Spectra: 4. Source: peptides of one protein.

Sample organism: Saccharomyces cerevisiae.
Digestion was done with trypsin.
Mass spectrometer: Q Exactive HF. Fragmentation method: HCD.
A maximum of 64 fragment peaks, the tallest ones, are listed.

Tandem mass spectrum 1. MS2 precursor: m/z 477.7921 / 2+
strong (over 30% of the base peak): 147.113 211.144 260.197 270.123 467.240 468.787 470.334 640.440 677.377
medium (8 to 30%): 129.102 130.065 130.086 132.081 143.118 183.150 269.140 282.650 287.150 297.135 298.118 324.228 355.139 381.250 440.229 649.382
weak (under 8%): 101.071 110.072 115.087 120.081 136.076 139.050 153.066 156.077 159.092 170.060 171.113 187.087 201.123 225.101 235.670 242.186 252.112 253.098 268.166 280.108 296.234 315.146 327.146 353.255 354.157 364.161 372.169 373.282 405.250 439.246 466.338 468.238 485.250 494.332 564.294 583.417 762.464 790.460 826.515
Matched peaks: {"147.113": "y1 +K", "260.197": "y2 +I", "373.282": "y3 +L", "470.334": "y4 +P", "235.670": "y4 2+", "583.417": "y5 +I", "640.440": "y6 +G", "826.515": "y7 +W", "315.146": "b2 +QW", "372.169": "b3 +G", "485.250": "b4 +I", "129.102": "y1-H2O", "130.086": "y1-NH3", "242.186": "y2-H2O", "405.250": "y7-NH3 2+", "297.135": "b2-H2O", "298.118": "b2-NH3", "354.157": "b3-H2O", "355.139": "b3-NH3", "467.240": "b4-H2O", "564.294": "b5-H2O", "677.377": "b6-H2O", "790.460": "b7-H2O", "101.071": "a1", "287.150": "a2", "468.787": "precursor-H2O 2+", "143.118": "int(GI-CO)", "171.113": "int(GI)", "183.150": "int(IP-CO)", "211.144": "int(IP)", "268.166": "int(GIP)", "324.228": "int(IPL)", "381.250": "int(GIPL)", "159.092": "imm W"}
Candidate: QWGIPLIK - 0.99

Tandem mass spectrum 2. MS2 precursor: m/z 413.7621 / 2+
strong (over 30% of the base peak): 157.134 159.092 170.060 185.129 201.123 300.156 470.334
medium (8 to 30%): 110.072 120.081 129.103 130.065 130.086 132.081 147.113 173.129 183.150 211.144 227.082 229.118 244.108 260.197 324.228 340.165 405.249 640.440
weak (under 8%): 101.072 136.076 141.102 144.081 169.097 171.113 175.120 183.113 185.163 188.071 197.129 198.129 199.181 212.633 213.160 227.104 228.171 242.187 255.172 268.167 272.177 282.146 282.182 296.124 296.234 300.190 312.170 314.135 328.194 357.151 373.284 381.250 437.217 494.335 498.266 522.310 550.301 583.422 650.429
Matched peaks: {"147.113": "y1 +K", "260.197": "y2 +I", "373.284": "y3 +L", "470.334": "y4 +P", "583.422": "y5 +I", "640.440": "y6 +G", "244.108": "b2 +WG", "129.103": "y1-H2O", "130.086": "y1-NH3", "242.187": "y2-H2O", "405.249": "precursor-NH3 2+", "268.167": "int(GIP)", "324.228": "int(IPL)", "381.250": "int(GIPL)", "159.092": "imm W"}
Candidate: WGIPLIK - 0.99

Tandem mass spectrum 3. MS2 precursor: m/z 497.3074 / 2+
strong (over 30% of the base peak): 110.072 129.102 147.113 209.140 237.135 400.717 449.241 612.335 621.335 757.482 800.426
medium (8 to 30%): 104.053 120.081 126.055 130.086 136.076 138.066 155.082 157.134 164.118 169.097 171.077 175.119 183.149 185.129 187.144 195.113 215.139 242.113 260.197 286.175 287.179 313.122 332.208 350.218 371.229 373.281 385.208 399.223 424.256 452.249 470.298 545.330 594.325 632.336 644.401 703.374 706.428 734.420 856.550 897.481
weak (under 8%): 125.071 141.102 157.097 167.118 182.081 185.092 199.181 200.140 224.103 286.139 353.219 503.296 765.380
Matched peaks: {"147.113": "y1 +K", "260.197": "y2 +I", "373.281": "y3 +L", "545.330": "y5 +GD", "644.401": "y6 +V", "757.482": "y7 +L", "856.550": "y8 +V", "237.135": "b2 +HV", "350.218": "b3 +L", "621.335": "b6 +VGD", "734.420": "b7 +L", "424.256": "b8 2+ +I", "129.102": "y1-H2O", "130.086": "y1-NH3", "470.298": "y4-H2O", "332.208": "b3-H2O", "209.140": "a2", "706.428": "a7", "286.139": "int(GDL)", "385.208": "int(LVGD)", "399.223": "int(GDLI)", "110.072": "imm H"}
Candidate: HVLVGDLIK - 0.99

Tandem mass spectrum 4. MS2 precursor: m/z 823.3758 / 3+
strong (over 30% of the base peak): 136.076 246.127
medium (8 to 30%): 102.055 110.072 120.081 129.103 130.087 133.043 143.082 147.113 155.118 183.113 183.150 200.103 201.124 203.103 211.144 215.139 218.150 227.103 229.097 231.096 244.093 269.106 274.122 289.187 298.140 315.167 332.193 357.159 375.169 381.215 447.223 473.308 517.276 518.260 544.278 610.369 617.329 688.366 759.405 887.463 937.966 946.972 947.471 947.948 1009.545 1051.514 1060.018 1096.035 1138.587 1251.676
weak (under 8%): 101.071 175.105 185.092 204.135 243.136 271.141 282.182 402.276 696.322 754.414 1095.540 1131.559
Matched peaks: {"147.113": "y1 +K", "218.150": "y2 +A", "289.187": "y3 +A", "402.276": "y4 +L", "473.308": "y5 +A", "610.369": "y6 +H", "1009.545": "y10", "1138.587": "y11 +E", "1251.676": "y12 +L", "274.122": "b2 +C[Carbamidomethyl]L", "375.169": "b3 +T", "129.103": "y1-H2O", "130.087": "y1-NH3", "201.124": "y2-NH3", "617.329": "y12-H2O 2+", "357.159": "b3-H2O", "133.043": "a1", "246.127": "a2", "143.082": "int(AA)", "203.103": "int(TE-CO)", "215.139": "int(LT)", "231.096": "int(TE)", "243.136": "int(LE)", "244.093": "int(EN)", "102.055": "imm E", "110.072": "imm H", "120.081": "imm F", "136.076": "imm Y"}
Candidate: C[Carbamidomethyl]LTEFENC[Carbamidomethyl]YLEGNDIHALAAK - 0.99

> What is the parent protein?
Fatty acid synthase subunit beta (FAS1, P07149).